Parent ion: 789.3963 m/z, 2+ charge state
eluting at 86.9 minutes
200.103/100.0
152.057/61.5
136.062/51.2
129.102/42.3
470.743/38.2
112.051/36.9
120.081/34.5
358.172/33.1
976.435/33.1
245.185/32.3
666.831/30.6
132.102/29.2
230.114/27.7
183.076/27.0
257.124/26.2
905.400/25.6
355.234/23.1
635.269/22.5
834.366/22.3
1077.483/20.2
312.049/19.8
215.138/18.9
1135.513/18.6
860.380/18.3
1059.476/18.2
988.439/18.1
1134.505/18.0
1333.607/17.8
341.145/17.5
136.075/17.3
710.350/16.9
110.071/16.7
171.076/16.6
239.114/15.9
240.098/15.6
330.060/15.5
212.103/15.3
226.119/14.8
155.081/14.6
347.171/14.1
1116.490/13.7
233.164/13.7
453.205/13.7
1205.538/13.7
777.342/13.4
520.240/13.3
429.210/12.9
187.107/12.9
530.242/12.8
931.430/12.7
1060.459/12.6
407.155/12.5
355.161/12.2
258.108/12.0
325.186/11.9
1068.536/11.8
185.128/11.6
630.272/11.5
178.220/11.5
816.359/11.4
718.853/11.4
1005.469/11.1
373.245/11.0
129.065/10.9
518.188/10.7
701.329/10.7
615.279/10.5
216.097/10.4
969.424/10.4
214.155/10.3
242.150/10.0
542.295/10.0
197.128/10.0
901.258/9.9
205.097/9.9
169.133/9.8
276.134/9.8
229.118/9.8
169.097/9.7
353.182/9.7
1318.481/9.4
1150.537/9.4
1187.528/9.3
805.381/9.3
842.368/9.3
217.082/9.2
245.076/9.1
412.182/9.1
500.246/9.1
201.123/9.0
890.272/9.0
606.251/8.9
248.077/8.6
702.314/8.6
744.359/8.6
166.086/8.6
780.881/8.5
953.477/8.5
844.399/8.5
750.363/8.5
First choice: AQFGSDLDAATQQLL (secure, 99%)
PTMs: none
Formula: C68H108N18O25
Intensity explained: 33%
Organism: Homo sapiens
Ions assigned: 120.08 immonium F | 132.10 y1 | 183.08 b2-NH3 | 200.10 b2 | 245.19 y2 | 258.11 int DAA | 347.17 b3 | 355.23 y3-H2O | 358.17 int TQQ | 373.25 y3 | 407.16 int FGSD | 429.21 int ATQQ | 606.25 b6 | 701.33 b7-H2O | 702.31 b7-NH3 | 780.88 precursor-NH3++ | 816.36 b8-H2O | 834.37 b8 | 905.40 b9 | 976.44 b10 | 1059.48 b11-H2O | 1060.46 b11-NH3 | 1077.48 b11 | 1187.53 b12-H2O | 1205.54 b12 | 1333.61 b13

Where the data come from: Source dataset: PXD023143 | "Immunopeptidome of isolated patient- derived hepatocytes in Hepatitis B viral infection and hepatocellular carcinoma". The sample under study is from Homo sapiens. Experimental condition: extract: HLA-I bound peptides (immunoprecipitation). Prep note: protease digestion skipped. Fragment spectra were generated by HCD and measured on Orbitrap Fusion Lumos.